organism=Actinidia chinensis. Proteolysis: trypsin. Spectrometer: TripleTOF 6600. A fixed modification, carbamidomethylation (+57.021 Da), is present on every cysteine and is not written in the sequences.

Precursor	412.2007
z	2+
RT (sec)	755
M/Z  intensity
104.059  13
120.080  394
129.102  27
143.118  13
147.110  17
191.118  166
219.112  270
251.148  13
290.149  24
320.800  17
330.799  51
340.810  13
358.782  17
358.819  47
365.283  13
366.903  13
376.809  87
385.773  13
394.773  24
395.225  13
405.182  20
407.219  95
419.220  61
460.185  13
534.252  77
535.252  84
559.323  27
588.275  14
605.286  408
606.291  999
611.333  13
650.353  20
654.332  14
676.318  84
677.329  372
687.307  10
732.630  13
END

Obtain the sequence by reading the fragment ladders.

Neutral mass 822.387 Da (precursor m/z 412.2007, 2+).

y series from the C-terminal end, starting value H2O + H+ (19.018):
y1 147.110: +128.092 = K
y 419.220: +272.110 = residues not identified by this step
y 534.252: +115.032 = D
y 605.286: +71.034 = A
y 676.318: +71.032 = A
The gap from the last y ion to the whole peptide (MH+) is 147.08, which corresponds to F

b ladder, starting at 1.007 for a proton, read from the N-terminus:
b2 219.112: +218.105 = a mass that would fit A + F
b3 290.149: +71.037 = A
b4 405.182: +115.033 = D

Putting the steps together: FAAD[272.110 Da]K. This is not a full sequence.

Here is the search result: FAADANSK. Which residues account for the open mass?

272.110 Da is ANS, whose residues add up to 272.112.
Whole peptide: calculated 822.387 Da, measured 822.387.

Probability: 99%
Peak assignments: {"y1": 147.110, "y4": 419.220, "y5": 534.252, "y6": 605.286, "y7": 676.318, "b2": 219.112, "b3": 290.149, "b4": 405.182, "y1-H2O": 129.102, "a2": 191.118, "immonium F": 120.080}